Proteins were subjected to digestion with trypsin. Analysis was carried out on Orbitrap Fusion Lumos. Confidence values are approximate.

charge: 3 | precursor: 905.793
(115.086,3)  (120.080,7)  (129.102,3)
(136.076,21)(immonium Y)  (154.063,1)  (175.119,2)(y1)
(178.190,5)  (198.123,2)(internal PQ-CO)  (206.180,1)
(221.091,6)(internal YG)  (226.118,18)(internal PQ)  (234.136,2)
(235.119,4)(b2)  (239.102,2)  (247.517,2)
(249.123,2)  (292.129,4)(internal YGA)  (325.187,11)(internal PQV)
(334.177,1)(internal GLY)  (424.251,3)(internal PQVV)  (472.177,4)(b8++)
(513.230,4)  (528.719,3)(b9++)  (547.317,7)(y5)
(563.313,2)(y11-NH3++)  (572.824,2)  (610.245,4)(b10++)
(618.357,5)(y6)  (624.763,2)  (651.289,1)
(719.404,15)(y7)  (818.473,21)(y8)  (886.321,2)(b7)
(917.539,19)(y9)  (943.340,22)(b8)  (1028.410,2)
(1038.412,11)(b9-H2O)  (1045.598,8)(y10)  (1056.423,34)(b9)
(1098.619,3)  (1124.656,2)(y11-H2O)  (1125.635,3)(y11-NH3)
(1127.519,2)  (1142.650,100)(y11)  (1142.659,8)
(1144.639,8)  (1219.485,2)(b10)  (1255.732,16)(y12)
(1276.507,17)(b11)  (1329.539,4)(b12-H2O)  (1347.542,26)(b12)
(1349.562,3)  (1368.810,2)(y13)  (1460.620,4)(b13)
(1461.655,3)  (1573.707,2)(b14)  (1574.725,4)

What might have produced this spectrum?
1. HPDYDEEGLYGAILPQVVTAGTITR, probability 99%

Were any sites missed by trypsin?
No site was missed.

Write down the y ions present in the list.
y1, y5, y6, y7, y8, y9, y10, y11, y12 and y13.

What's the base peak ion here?
m/z 1142.650 represents y11, namely the last 11 residues (PQVVTAGTITR), charge 1+.